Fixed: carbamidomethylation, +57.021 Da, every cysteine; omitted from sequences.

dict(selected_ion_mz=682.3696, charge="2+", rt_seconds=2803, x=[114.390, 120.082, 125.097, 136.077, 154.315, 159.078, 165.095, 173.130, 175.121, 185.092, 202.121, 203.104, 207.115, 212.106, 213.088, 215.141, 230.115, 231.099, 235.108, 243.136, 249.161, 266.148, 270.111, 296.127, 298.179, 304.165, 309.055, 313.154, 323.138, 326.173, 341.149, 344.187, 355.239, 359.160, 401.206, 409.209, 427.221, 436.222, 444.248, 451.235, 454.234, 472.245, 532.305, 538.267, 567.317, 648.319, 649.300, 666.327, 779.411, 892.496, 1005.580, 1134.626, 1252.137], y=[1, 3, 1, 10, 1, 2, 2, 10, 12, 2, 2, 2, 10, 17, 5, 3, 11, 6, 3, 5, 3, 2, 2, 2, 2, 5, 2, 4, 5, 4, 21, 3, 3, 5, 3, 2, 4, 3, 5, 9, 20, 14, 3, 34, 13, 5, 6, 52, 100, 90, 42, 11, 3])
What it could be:
* AGTELLLQSFER [very strong, 99%]
Chemical formula: C60H98N16O20
Calculated mass: 1362.7143 Da
From protein: Protein-lysine N-methyltransferase EEF2KMT (EEF2KMT, Q96G04)
Location: 7-18
Species: Homo sapiens
Measured neutral mass: 1362.725 Da
Assignments: 175.121 = y1, 304.165 = y2, 451.235 = y3, 538.267 = y4, 666.327 = y5, 779.411 = y6, 892.496 = y7, 1005.580 = y8, 1134.626 = y9, 230.115 = b3, 359.160 = b4, 472.245 = b5, 648.319 = y5-H2O, 649.300 = y5-NH3, 212.106 = b3-H2O, 341.149 = b4-H2O, 454.234 = b5-H2O, 567.317 = b6-H2O, 202.121 = a3, 444.248 = a5, 159.078 = internal GT, 203.104 = internal TE-CO, 207.115 = internal SF-CO, 213.088 = internal TE-H2O, 215.141 = internal EL-CO, 231.099 = internal TE, 235.108 = internal SF, 243.136 = internal EL, 326.173 = internal TEL-H2O, 344.187 = internal TEL, 355.239 = internal LLQ, 401.206 = internal GTEL, 120.082 = imm(F)

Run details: The sample is from Homo sapiens. Fragmentation used: HCD.